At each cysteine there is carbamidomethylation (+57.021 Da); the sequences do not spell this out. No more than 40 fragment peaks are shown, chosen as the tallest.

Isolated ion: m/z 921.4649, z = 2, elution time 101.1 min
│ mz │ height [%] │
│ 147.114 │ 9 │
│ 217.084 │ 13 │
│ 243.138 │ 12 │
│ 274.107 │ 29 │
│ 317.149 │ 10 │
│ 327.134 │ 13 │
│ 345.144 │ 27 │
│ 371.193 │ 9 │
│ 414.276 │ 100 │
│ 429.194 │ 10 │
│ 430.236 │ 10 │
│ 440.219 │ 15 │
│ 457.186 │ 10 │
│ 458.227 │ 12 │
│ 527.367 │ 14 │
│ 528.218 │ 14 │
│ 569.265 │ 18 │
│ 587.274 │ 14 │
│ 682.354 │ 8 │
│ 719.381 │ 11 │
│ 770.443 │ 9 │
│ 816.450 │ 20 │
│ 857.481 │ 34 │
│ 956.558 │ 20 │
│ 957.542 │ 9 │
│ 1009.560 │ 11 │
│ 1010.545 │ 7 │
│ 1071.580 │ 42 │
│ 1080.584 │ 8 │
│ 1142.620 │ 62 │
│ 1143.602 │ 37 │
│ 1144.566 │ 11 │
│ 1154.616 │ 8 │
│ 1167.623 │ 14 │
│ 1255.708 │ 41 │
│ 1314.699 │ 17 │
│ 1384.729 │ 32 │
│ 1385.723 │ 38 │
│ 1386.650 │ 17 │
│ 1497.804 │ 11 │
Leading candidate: GDFHAFSAGPGLFSYIR
Estimated confidence: highly likely, 90%
Next best: none in contention
Modifications: none; Monoisotopic mass: 1840.8897 Da; Mass error: +13.9 ppm; Intensity explained: 15%; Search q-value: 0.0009; Protein match: Amino acid transporter heavy chain SLC3A2 (SLC3A2, P08195); Protein positions: 539-555; Measured neutral mass: 1840.915 Da; Order not shown by the fragments: G1-H4, G9-R17
Ions assigned: y9 = 1009.560; y10 = 1080.584; y11 = 1167.623; y12 = 1314.699; y13 = 1385.723; b4 = 457.186; b5 = 528.218; a4 = 429.194

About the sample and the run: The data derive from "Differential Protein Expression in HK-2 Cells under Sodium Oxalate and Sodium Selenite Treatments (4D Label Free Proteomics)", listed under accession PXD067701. Species of origin: Homo sapiens. Sample conditions: strain: HK-2; material: cells. The peptides result from digestion with trypsin. Instrument and fragmentation method: Q Exactive, HCD.